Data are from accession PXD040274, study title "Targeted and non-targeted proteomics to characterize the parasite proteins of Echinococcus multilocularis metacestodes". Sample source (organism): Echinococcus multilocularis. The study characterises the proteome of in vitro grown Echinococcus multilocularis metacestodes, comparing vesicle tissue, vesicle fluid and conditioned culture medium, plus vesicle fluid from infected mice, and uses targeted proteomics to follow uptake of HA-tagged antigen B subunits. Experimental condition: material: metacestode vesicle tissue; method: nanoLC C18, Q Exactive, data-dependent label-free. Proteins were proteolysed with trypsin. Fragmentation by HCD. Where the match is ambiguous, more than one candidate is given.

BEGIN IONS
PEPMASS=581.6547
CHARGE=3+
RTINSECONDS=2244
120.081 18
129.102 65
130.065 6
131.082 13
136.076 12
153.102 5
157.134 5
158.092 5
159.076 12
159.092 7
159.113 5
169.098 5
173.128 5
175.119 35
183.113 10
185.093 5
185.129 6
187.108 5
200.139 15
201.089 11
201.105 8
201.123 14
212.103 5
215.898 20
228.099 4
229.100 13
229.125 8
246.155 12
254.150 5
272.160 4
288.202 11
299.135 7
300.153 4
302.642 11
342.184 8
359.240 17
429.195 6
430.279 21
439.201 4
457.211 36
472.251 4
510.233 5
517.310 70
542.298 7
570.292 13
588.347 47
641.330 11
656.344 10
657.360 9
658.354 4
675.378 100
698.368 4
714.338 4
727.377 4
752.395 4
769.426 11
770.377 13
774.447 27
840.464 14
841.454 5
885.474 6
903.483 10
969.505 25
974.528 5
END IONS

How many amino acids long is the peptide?
The peptide is 17 residues long.

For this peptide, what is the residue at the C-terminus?
Arginine (R)

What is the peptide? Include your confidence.
AKPMLDLAEVSASALAR
Chance of being right: 98%

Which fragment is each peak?
131.082,SA-CO internal
157.134,LA-CO internal
158.092,y1-NH3
159.076,SA internal
159.113,VS-CO internal
169.098,VS-H2O internal
175.119,y1
183.113,b2-NH3
185.129,LA internal
187.108,VS internal
200.139,b2
201.089,AE internal
201.105,PM-CO internal
229.100,PM internal
246.155,y2
254.150,SAL-H2O internal
272.160,SAL internal
300.153,DLA internal
342.184,PML internal
359.240,y3
429.195,DLAE internal
430.279,y4
457.211,PMLD internal
517.310,y5
570.292,PMLDL internal
588.347,y6
641.330,PMLDLA internal
656.344,b6
675.378,y7
752.395,b7-NH3
769.426,b7
774.447,y8
840.464,b8
885.474,y9-H2O
903.483,y9
969.505,b9
974.528,y10

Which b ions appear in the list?
b2, b6, b7, b8 and b9.

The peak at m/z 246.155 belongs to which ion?
m/z 246.155 is assigned as y2, that is, the last 2 residues (AR), charge 1+.

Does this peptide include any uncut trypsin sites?
Count: 0.